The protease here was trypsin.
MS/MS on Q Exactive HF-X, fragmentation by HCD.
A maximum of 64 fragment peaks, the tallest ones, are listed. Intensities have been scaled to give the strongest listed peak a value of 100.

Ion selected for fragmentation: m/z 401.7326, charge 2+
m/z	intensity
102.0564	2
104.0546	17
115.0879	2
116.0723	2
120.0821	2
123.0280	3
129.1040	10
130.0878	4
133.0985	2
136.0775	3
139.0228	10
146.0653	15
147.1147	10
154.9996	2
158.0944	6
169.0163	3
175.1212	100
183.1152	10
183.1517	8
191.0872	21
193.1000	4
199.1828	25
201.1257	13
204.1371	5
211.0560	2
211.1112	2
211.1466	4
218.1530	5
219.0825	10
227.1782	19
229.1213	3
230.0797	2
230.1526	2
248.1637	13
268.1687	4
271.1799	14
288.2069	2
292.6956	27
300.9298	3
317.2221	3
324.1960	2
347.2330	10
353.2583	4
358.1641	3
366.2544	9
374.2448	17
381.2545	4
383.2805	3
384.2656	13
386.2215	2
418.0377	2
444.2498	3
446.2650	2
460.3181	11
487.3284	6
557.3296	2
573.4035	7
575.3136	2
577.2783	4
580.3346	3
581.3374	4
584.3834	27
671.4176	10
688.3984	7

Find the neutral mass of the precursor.
The value is 801.451 Da, the product of (m/z − 1.00728) and 2.

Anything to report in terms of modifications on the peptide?
No.

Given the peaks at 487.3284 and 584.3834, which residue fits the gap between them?
A difference of 97.0550 is observed; it matches proline (P), residue mass 97.0528.

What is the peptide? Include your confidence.
- MSPIGIGK 0.99

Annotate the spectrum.
147.1147 [y1] | 204.1371 [y2] | 317.2221 [y3] | 374.2448 [y4] | 487.3284 [y5] | 584.3834 [y6] | 292.6956 [y6 2+] | 671.4176 [y7] | 219.0825 [b2] | 129.1040 [y1-H2O] | 130.0878 [y1-NH3] | 191.0872 [a2] | 268.1687 [int. PIG] | 381.2545 [int. PIGI] | 104.0546 [immonium M]